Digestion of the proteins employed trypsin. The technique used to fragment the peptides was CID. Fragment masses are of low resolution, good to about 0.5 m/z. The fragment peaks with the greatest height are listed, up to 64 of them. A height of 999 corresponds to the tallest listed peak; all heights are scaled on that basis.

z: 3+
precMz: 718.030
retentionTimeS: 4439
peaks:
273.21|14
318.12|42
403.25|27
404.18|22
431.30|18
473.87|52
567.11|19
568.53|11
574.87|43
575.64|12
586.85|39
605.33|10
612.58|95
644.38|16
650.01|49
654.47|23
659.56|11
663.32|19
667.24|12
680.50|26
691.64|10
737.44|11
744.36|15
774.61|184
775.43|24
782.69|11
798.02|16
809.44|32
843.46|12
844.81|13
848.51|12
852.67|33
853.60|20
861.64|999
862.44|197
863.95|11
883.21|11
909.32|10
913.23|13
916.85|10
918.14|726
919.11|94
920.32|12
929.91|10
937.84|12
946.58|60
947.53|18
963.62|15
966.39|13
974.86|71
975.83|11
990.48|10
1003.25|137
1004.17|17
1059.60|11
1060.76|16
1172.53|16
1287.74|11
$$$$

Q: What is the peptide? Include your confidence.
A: FGIIC[Propionamide]MEDLIHEIYTVGK - strong, 90%

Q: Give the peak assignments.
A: 318.12 is b3, 403.25 is a4, 473.87 is y8^2, 574.87 is y14^3, 586.85 is y10^2, 612.58 is y15^3, 650.01 is y16^3, 680.50 is y6, 774.61 is y13^2, 809.44 is y7, 861.64 is y14^2, 918.14 is y15^2, 946.58 is y8, 947.53 is y8 M+1, 1003.25 is y17^2

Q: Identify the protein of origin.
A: Large ribosomal subunit protein uL30 (Rpl7, P14148, Mus musculus), residues 204 to 221; the same sequence is also encoded elsewhere (other genes: 4).